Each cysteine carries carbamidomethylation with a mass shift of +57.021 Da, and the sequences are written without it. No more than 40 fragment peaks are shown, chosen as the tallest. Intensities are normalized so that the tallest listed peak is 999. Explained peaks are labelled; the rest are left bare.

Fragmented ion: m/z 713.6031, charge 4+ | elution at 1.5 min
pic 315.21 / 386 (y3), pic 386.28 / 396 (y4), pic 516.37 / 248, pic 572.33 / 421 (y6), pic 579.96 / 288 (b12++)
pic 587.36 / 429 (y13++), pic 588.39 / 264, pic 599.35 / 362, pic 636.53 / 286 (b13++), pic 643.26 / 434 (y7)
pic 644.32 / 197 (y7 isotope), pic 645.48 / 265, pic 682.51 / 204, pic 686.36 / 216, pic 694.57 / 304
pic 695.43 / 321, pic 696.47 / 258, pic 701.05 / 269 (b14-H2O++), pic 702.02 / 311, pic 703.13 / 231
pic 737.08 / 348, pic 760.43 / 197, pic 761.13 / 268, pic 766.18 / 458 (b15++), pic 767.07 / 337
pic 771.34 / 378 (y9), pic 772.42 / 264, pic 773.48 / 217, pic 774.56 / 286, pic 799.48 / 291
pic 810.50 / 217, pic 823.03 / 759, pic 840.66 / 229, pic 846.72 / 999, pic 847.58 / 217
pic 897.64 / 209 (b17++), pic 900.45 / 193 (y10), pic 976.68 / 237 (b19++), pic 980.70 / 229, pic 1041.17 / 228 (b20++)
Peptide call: VSVGDKTETGALIM(ox)IFDSAEGAADAAPAK
Confidence: 90%
Mods: oxidation on M14 | Elemental formula: C122H199N31O45S | Matched intensity: 38% | Bonds covered: 11 of 28 | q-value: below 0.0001 | Precursor neutral mass: 2850.383 Da | Order not fixed by the main ion series: V1-L12, M14-I15, S18-A19, G21-A22, D24-A25, P27-K29

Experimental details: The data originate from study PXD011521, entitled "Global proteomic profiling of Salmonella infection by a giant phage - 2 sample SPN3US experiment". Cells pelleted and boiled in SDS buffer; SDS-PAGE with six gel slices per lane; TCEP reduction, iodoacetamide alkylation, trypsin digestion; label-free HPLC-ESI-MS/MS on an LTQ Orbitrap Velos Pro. Cleaved with trypsin. The spectra were recorded on LTQ Orbitrap Velos. Fragment tolerance: 0.5 m/z.